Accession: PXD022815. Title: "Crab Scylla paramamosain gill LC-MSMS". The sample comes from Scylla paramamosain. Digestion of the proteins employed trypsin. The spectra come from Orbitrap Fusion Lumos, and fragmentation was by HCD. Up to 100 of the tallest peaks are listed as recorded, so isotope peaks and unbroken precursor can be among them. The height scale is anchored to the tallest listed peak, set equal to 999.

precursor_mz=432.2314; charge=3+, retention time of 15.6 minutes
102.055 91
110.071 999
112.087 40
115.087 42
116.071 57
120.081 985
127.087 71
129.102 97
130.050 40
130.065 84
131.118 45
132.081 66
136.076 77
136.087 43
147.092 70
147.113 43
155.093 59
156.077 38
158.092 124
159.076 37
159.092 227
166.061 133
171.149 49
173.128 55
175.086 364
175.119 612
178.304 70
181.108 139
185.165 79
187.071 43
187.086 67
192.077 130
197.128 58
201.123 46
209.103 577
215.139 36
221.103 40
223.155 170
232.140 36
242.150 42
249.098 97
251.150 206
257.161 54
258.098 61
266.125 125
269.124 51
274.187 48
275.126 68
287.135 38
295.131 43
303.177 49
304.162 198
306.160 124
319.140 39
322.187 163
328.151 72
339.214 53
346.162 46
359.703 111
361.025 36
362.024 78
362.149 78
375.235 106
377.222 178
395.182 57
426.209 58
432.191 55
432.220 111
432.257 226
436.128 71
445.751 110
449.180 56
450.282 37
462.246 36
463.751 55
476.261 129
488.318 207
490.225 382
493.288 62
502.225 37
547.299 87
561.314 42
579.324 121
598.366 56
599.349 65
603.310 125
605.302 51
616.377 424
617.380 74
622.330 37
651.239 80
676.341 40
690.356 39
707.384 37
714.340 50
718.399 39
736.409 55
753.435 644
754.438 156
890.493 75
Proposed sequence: FWAHHQLTVR (99%)
Mods: none | Chemical formula: C61H87N19O13 | Precursor neutral mass: 1293.672 Da | Termini: one end was not made by the enzyme | Residues whose order the peaks leave open: F1-A3
Assignments: 110.071 -> H immonium, 112.087 -> R-NH3 immonium, 120.081 -> F immonium, 158.092 -> y1-NH3, 159.092 -> W immonium, 173.128 -> int TV-CO, 175.119 -> y1, 181.108 -> int AH-CO, 197.128 -> int LT-H2O, 201.123 -> int TV, 209.103 -> int AH, 215.139 -> int LT, 242.150 -> int QL, 257.161 -> y2-NH3, 266.125 -> int HQ, 274.187 -> y2, 275.126 -> int HH, 306.160 -> a2, 346.162 -> int AHH, 375.235 -> y3, 377.222 -> y6²⁺, 395.182 -> b6-H2O²⁺, 445.751 -> y7²⁺, 488.318 -> y4, 598.366 -> y5-H2O, 599.349 -> y5-NH3, 616.377 -> y5, 617.380 -> y5 iso1, 736.409 -> y6-NH3, 753.435 -> y6, 754.438 -> y6 iso1, 890.493 -> y7